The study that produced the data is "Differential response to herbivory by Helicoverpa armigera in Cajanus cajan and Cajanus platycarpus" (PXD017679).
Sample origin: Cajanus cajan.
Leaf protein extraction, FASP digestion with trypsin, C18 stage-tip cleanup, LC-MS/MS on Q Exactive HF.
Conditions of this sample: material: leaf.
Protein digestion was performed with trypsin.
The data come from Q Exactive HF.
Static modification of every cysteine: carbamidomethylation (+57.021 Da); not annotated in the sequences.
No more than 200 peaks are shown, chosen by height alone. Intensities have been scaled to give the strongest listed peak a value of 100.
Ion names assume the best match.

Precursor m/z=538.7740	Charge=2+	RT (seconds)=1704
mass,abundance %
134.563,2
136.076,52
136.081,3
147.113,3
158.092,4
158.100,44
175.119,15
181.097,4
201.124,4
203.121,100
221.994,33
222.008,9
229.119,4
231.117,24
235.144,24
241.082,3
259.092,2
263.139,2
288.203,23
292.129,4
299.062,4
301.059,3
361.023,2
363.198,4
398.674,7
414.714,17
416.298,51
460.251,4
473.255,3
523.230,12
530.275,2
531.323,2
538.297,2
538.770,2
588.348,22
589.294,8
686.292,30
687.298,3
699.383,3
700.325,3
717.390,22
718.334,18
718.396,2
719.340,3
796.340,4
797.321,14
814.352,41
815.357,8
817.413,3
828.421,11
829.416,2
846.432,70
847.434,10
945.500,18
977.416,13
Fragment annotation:
- 147.113: y1
- 416.298: y3
- 531.323: y4
- 588.348: y5
- 717.390: y6
- 846.432: y7
- 945.500: y8
- 473.255: y8 2+
- 231.117: b2
- 699.383: y6-H2O
- 828.421: y7-H2O
- 414.714: y7-H2O 2+
- 203.121: a2
- 201.124: VE-CO internal
- 229.119: VE internal
- 241.082: EE-H2O internal
- 259.092: EE internal
- 718.396: y6 isotope
- 847.434: y7 isotope
First choice: MVEEGDLRK
Assignment confidence: 0.99
Modifications: none | Formula: C44H77N13O16S | Error: +0.2 ppm | Intensity explained: 47% | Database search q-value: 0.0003 | Protein: Geranylgeranyl diphosphate reductase, chloroplastic (KK1_001757, A0A151SL99) | Neutral mass: 1075.533 Da